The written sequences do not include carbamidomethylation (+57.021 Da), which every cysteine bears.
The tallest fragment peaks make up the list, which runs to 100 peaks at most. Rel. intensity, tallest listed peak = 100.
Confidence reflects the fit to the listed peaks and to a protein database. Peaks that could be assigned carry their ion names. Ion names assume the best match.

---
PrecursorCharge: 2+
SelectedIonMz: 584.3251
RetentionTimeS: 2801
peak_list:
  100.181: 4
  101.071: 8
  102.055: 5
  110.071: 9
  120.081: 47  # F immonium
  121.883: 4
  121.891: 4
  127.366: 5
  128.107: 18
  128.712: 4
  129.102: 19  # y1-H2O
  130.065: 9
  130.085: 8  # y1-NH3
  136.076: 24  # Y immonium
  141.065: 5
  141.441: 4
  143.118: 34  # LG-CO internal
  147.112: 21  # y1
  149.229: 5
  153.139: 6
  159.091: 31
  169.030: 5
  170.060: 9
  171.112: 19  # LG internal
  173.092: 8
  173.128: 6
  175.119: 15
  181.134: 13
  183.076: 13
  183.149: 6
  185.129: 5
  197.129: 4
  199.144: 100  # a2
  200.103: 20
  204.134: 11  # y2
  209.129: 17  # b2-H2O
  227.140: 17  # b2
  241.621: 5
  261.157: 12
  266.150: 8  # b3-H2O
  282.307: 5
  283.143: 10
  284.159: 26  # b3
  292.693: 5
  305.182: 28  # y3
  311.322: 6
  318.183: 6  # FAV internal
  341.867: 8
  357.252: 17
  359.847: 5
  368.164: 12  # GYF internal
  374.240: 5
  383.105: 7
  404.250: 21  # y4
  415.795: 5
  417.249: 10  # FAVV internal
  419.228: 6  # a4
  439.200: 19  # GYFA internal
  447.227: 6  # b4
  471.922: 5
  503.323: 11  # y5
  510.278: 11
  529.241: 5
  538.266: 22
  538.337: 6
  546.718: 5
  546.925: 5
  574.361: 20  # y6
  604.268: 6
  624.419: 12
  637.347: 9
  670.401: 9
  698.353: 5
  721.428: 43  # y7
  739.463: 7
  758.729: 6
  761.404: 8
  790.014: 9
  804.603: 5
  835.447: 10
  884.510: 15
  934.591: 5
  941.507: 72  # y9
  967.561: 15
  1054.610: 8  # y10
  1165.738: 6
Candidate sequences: {"(ac)-ALGYFAVVTGK": "99%"}
PTMs: acetylation on the N-terminus
Chemical formula: C56H86N12O15
Calculated monoisotopic mass: 1166.6336 Da
Precursor error: +1.8 ppm
Protein match: Dynamin-like GTPase OPA1, mitochondrial (OPA1, O60313)
Location: 495-505
Species: Homo sapiens
Observed mass: 1166.636 Da
Stretches of unproven order: none

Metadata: The sample under study is from Homo sapiens. Proteins were subjected to digestion with trypsin. Fragmentation method: HCD.